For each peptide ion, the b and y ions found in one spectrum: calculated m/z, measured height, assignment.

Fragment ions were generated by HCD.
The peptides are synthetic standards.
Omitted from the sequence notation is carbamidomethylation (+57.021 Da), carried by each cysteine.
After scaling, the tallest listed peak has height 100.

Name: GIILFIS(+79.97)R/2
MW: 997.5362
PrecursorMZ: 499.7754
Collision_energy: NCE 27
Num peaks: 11
171.113 39 b2
175.119 11 y1
284.197 100 b3
342.117 12 y2
358.181 8 y5(2+)
397.281 12 b4
414.723 11 y6(2+)
455.201 6 y3
602.270 76 y4
715.354 95 y5
828.438 39 y6

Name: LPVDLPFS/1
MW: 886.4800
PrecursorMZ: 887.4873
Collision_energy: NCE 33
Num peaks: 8
211.144 12 b2
253.118 4 y2
310.213 4 b3
350.171 32 y3
425.239 100 b4
463.255 6 y4
538.324 24 b5
635.376 3 b6

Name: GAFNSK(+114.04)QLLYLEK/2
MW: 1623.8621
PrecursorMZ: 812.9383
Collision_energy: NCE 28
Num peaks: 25
129.066 2 b2
147.113 28 y1
276.155 42 y2
389.239 66 y3
390.177 11 b4
477.209 9 b5
552.303 100 y4
574.837 5 y8(2+)
618.353 28 y9(2+)
665.387 51 y5
675.364 51 b11(2+)
719.347 15 b6
748.909 73 y11(2+)
778.471 42 y6
784.428 28 y12(2+)
847.406 11 b7
906.529 57 y7
960.490 18 b8
1073.574 32 b9
1148.667 35 y8
1235.699 57 y9
1236.637 37 b10
1349.721 45 b11
1478.764 9 b12
1496.811 3 y11